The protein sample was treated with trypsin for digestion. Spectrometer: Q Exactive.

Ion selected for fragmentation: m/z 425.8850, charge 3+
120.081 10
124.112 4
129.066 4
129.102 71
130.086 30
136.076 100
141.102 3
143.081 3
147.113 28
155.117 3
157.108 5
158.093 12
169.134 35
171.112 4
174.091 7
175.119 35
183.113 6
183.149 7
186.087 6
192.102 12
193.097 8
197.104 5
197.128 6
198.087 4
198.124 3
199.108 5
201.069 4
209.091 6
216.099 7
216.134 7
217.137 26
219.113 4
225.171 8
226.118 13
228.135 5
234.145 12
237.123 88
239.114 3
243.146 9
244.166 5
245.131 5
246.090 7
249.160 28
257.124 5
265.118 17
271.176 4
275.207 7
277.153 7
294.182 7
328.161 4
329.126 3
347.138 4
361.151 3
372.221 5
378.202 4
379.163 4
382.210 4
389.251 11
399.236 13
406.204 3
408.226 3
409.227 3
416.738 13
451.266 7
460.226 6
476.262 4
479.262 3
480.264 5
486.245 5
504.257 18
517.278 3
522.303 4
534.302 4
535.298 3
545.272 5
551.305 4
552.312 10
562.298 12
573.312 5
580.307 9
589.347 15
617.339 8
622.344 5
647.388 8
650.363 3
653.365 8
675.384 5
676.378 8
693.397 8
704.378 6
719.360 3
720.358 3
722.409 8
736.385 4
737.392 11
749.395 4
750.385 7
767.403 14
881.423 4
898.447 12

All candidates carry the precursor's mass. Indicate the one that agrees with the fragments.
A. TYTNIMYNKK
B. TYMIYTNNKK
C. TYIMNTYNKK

Chosen: C (TYIMNTYNKK).

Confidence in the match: 0.99
Peak identities: y1 (147.11) | y2 (275.21) | y3 (389.25) | y4 (552.31) | y5 (653.37) | y6 (767.40) | y7 (898.45) | b2 (265.12) | b3 (378.20) | y1-H2O (129.10) | y1-NH3 (130.09) | y3-NH3 (372.22) | y4-H2O (534.30) | y6-H2O (749.40) | y6-NH3 (750.39) | y7-NH3 (881.42) | a2 (237.12) | internal-MNT-H2O (329.13) | internal-MNT (347.14) | internal-NTY-H2O (361.15) | internal-NTY (379.16) | Imm-Y (136.08)